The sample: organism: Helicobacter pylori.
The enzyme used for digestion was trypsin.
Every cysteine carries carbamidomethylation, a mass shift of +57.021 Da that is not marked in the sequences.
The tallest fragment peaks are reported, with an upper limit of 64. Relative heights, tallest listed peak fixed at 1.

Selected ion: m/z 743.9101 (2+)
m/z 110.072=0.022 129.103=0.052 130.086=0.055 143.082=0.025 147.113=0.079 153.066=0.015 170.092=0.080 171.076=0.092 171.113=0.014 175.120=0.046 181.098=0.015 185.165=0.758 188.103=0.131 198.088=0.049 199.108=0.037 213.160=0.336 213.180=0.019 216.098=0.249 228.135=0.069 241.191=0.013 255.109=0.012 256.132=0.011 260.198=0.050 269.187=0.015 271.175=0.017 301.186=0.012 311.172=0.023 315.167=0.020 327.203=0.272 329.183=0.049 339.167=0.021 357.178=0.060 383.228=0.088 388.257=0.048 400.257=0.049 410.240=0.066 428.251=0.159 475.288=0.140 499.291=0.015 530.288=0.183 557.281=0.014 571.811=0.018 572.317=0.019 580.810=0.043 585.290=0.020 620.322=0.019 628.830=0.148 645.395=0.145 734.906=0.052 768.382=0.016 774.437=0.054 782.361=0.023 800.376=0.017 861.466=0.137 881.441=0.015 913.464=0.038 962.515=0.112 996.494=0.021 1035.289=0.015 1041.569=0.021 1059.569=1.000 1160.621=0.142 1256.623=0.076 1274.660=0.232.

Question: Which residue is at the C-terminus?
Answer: Lysine [K].

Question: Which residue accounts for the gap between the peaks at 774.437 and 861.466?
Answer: The distance between the peaks is 87.029, which fits the residue mass of serine (S), 87.032.

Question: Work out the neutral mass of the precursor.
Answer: Subtract 1.00728 from the m/z and multiply the result by 2: 1485.806 Da.

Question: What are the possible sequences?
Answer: VINTPTSEGISGAIK
Estimated confidence: confident

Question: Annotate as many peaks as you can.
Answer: 129.103 -> y1-18; 130.086 -> y1-17; 147.113 -> y1; 171.113 -> int GI; 181.098 -> int TP-18; 185.165 -> a2; 188.103 -> int NT-28; 198.088 -> int NT-18; 199.108 -> int TP; 213.160 -> b2; 216.098 -> int NT; 228.135 -> int IN; 260.198 -> y2; 311.172 -> int INT-18; 315.167 -> int GISG; 327.203 -> b3; 329.183 -> int INT; 388.257 -> y4; 400.257 -> a4; 410.240 -> b4-18; 428.251 -> b4; 475.288 -> y5; 530.288 -> y11^2; 571.811 -> y12-18^2; 572.317 -> y12-18^2 M+1; 580.810 -> y12^2; 585.290 -> int PTSEGI; 628.830 -> y13-18^2; 645.395 -> y7; 734.906 -> precursor-18^2; 774.437 -> y8; 861.466 -> y9; 881.441 -> b9-18; 962.515 -> y10; 1041.569 -> y11-18; 1059.569 -> y11; 1160.621 -> y12; 1274.660 -> y13